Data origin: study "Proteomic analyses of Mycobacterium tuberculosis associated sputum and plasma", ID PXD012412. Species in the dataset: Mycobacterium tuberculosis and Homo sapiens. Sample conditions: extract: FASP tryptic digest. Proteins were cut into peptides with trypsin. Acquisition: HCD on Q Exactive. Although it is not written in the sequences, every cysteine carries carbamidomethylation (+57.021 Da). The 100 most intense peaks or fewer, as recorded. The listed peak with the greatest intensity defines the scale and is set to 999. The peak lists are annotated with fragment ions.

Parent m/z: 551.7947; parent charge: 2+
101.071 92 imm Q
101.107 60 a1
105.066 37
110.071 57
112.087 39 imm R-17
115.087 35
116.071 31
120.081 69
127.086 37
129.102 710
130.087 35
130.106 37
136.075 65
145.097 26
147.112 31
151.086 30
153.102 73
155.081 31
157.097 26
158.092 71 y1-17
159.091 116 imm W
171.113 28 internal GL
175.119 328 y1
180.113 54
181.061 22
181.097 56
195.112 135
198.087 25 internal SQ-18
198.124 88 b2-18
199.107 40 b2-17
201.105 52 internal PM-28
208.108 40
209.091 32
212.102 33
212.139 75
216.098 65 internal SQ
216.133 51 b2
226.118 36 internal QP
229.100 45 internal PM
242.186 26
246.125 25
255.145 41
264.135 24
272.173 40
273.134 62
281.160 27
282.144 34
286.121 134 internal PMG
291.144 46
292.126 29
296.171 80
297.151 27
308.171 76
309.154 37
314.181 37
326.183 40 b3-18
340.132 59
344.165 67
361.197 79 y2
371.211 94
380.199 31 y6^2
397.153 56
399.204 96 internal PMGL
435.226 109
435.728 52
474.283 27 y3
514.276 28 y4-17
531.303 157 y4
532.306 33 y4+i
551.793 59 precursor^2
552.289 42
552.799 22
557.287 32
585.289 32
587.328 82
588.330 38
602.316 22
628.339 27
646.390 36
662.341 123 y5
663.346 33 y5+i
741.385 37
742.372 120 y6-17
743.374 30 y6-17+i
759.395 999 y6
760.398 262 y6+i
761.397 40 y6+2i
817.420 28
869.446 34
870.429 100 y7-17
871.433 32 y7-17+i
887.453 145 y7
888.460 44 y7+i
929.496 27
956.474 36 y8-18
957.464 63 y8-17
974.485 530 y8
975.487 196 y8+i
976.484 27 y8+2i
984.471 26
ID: KSQPMGLWR
Probability: 99%
Modified residues: none; Calculated mass: 1101.5753 Da; Error: -0.4 ppm; Bonds covered: 8 of 8; Source protein: Zinc-alpha-2-glycoprotein (AZGP1, P25311); Position in protein: 67-75; Observed mass: 1101.575 Da; Stretches of unproven order: none